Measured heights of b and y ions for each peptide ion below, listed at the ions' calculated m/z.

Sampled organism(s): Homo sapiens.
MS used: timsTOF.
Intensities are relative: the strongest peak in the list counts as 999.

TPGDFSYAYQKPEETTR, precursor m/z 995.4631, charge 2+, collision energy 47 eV
377.2143,867 <y3>
605.2566,793 <b6>
635.2995,426 <y5>
732.3522,793 <y6>
768.3199,749 <b7>
839.3570,514 <b8>
860.4472,543 <y7>
988.5058,382 <y8>
1151.5691,573 <y9>
1222.6062,999 <y10>
1258.5739,397 <b11>

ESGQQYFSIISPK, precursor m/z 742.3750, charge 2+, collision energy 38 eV
331.1976,983 <y3>
444.2816,733 <y4>
530.2205,177 <b5>
557.3657,959 <y5>
644.3978,999 <y6>
791.4662,500 <y7>
840.3522,201 <b7>
954.5295,677 <y8>
1082.5880,379 <y9>
1267.6681,290 <y11>

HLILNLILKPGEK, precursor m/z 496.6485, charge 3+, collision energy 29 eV
364.2343,653 <b3>
430.2296,370 <y4>
477.3184,637 <b4>
558.3246,79 <y5>
591.3613,692 <b5>
671.4086,574 <y6>
671.4163,503 <b12 2+>
704.4454,999 <b6>
784.4927,409 <y7>
1011.6197,519 <y9>
1124.7037,197 <y10>

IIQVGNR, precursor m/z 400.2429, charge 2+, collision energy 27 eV
346.1833,150 <y3>
355.2340,125 <b3>
445.2518,135 <y4>
573.3104,999 <y5>
686.3944,108 <y6>

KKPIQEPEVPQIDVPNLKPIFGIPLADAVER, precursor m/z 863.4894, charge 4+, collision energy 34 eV
411.2476,899 <b7 2+>
435.7376,475 <y8 2+>
525.3031,433 <b9 2+>
637.8588,999 <b11 2+>
660.3311,549 <y6>
694.4008,641 <b12 2+>
699.3930,191 <y13 2+>
724.4352,599 <b6>
751.9143,358 <b13 2+>
763.4405,583 <y14 2+>
773.4152,824 <y7>
801.4485,708 <b14 2+>
870.4680,108 <y8>
925.5303,991 <y17 2+>
963.5384,458 <b17 2+>
975.0646,450 <y18 2+>
983.5520,441 <y9>
1032.5780,500 <y19 2+>
1049.5990,674 <b9>
1201.6758,117 <y22 2+>
1274.7103,383 <b11>

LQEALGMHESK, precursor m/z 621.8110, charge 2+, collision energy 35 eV
234.1448,65 <y2>
242.1499,214 <b2>
363.1874,199 <y3>
371.1925,320 <b3>
442.2296,393 <b4>
500.2463,368 <y4>
555.3137,55 <b5>
631.2868,253 <y5>
688.3083,999 <y6>
801.3923,408 <y7>
872.4294,420 <y8>
1001.4720,708 <y9>
1009.4772,55 <b9>
1096.5092,70 <b10>
1129.5306,122 <y10>

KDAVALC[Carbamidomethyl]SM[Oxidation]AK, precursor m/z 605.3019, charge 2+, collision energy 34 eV
315.1663,566 <b3>
598.3559,739 <b6>
612.2480,527 <y5>
725.3320,330 <y6>
758.3865,440 <b7>
895.4376,755 <y8>
966.4747,755 <y9>
992.4540,598 <b9>
1063.4911,999 <b10>
1081.5016,346 <y10>

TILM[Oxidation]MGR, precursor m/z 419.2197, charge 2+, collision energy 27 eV
232.1404,332 <y2>
328.2231,141 <b3>
363.1809,147 <y3>
510.2163,248 <y4>
606.2990,72 <b5>
623.3004,999 <y5>
663.3204,133 <b6>
736.3844,118 <y6>

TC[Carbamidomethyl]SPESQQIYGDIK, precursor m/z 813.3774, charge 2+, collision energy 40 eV
262.0856,999 <b2>
375.2238,853 <y3>
595.3086,354 <y5>
708.3926,194 <y6>
836.4512,326 <y7>
1031.4463,423 <b9>
1277.6372,381 <y11>
1524.6998,62 <y13>

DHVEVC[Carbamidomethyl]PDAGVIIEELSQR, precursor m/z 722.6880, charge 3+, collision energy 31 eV
316.6718,940 <y5 2+>
437.7351,890 <y7 2+>
476.6951,823 <b8 2+>
494.2771,697 <y8 2+>
503.2936,428 <y4>
512.2136,504 <b9 2+>
540.7244,420 <b10 2+>
580.2725,646 <b5>
590.2586,411 <b11 2+>
632.3362,747 <y5>
646.8006,999 <b12 2+>
740.3032,621 <b6>
761.3788,479 <y6>
837.3560,327 <b7>
874.4629,420 <y7>
952.3829,168 <b8>
987.5469,470 <y8>
1023.4200,865 <b9>
1080.4415,479 <b10>
1143.6368,168 <y10>
1179.5099,437 <b11>
1292.5940,327 <b12>